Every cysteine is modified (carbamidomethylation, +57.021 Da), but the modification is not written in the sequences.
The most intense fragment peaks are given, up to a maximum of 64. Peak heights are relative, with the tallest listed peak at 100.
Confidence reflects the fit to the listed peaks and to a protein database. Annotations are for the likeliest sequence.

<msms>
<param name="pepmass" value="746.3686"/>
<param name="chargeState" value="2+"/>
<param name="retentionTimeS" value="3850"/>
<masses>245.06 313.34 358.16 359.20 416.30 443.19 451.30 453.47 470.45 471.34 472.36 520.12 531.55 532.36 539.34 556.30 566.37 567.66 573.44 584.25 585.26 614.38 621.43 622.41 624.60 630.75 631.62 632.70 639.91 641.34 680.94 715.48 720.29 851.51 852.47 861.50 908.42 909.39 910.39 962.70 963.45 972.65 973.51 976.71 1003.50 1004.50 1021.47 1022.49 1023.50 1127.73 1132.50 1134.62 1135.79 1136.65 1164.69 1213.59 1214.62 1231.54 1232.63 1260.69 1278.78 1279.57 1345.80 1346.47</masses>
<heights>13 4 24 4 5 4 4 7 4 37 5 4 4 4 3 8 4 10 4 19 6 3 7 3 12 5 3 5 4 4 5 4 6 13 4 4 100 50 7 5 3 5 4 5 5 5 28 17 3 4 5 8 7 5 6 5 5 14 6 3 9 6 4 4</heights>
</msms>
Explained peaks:
621.43 y6
851.51 y8 +DD
908.42 y9 +G
1021.47 y10 +L
1134.62 y11 +L
567.66 y11²⁺
624.60 y12²⁺ +I
245.06 b2 +DE
358.16 b3 +I
471.34 b4 +L
584.25 b5 +L
641.34 b6 +G
1132.50 b11
1231.54 b12 +V
1003.50 y10-H2O
1004.50 y10-NH3
566.37 b5-H2O
1213.59 b12-H2O
443.19 a4
556.30 a5
359.20 b3 13C
472.36 b4 13C
585.26 b5 13C
622.41 y6 13C
852.47 y8 13C
909.39 y9 13C
1022.49 y10 13C
1135.79 y11 13C
1232.63 b12 13C
Best match: DEILLGDDGGFVNK
Reliability: confident, 99%
Mods: none
Elemental formula: C65H102N16O24
Precursor mass error: -1.8 ppm
Share of listed intensity explained: 73%
Cleavages seen: 8 of 13
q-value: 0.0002
Precursor neutral mass: 1490.723 Da

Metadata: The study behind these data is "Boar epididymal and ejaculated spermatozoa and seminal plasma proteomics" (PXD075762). Sample from Sus scrofa domesticus. The proteins were cleaved with trypsin. The fragmentation method was CID, and the measurements were made on LTQ Orbitrap Velos. The fragment scans are low resolution (about ±0.5 m/z).